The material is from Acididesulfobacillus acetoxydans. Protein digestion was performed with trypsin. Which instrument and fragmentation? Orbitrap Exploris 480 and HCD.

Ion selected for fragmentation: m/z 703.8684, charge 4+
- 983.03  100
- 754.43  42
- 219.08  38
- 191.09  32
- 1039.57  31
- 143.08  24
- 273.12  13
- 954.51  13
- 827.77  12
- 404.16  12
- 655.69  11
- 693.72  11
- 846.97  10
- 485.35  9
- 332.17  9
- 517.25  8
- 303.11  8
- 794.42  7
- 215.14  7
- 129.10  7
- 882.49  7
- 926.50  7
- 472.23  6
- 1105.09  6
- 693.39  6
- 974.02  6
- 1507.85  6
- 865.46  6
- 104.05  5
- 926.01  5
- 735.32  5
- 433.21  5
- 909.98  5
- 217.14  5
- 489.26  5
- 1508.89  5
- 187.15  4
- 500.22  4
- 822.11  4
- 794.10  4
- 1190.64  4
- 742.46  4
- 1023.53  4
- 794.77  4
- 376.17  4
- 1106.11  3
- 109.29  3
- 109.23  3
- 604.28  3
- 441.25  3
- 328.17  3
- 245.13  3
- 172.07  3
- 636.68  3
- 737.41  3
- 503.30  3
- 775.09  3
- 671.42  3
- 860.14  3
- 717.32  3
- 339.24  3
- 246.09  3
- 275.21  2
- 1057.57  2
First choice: SMITGNMIGGSAGQPPKKDEAAGEPLKK, 0.99
Molecular formula: C119H202N34O40S2 | Theoretical neutral mass: 2811.4259 Da | Bonds covered: 17 of 27 | Residues whose order the peaks leave open: S1-M2, G13-Q14, P15-K18, D19-A21, G23-E24, P25-L26
Explained peaks: 104.05 [immonium M], 129.10 [y1-H2O], 143.08 [internal AA], 172.07 [internal GN], 187.15 [internal IT-CO], 191.09 [a2], 215.14 [internal IT], 217.14 [internal MI-CO], 219.08 [b2], 245.13 [internal MI], 246.09 [internal NM], 273.12 [internal TGN], 275.21 [y2], 303.11 [internal GNM], 332.17 [b3], 339.24 [internal PLK], 404.16 [internal TGNM], 433.21 [b4], 472.23 [b5-H2O], 485.35 [y4], 503.30 [y14+++], 604.28 [b6], 636.68 [y19+++], 655.69 [y20+++], 671.42 [y6], 693.39 [y21+++], 717.32 [b7-H2O], 735.32 [b7], 742.46 [y7], 754.43 [y14++], 775.09 [y23+++], 827.77 [y25+++], 846.97 [y16++], 865.46 [y26+++], 882.49 [y17++], 926.01 [y18++], 926.50 [y18++ 13C], 954.51 [y19++], 974.02 [y20-H2O++], 983.03 [y20++], 1039.57 [y21++], 1057.57 [y10], 1105.09 [y22++], 1190.64 [y24++], 1507.85 [y14]